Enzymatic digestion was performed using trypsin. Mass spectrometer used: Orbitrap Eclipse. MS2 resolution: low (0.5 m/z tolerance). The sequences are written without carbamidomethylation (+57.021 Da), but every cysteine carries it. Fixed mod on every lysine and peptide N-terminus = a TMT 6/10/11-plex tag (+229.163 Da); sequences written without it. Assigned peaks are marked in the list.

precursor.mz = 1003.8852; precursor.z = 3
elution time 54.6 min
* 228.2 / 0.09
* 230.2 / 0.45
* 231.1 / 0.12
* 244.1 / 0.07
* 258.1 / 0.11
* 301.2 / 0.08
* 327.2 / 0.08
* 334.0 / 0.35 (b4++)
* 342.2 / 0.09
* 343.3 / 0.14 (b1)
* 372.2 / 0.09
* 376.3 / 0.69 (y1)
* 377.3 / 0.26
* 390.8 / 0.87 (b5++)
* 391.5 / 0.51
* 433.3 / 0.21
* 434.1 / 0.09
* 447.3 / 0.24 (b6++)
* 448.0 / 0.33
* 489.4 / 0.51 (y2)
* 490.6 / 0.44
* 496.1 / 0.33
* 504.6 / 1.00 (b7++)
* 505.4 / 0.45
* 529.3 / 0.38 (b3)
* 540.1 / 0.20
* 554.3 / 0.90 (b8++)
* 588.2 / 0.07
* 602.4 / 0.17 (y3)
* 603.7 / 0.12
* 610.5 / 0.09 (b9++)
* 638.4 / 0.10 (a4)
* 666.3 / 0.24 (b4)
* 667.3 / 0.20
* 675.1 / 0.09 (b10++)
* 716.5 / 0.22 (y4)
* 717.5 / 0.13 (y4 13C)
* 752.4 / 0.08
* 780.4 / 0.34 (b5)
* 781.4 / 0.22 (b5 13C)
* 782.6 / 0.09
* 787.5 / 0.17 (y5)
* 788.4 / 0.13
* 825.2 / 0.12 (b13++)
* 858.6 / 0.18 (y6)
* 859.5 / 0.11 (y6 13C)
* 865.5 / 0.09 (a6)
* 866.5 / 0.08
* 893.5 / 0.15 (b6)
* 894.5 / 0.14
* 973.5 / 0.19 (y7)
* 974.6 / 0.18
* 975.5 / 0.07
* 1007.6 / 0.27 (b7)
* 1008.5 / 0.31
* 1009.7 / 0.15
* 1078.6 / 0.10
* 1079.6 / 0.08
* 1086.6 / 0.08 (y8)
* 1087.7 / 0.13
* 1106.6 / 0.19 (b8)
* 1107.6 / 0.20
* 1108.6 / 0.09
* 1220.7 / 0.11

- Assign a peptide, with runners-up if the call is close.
  1. LGEHNINVLEGNEQFIDAANIIK: 0.99

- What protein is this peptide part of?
  trypsin (Try10, Q792Z1), residues 73 to 95.

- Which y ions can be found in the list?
  y1, y2, y3, y4, y5, y6, y7 and y8.

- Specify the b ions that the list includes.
  b1, b3, b4, b5, b6, b7, b8, b9, b10 and b13.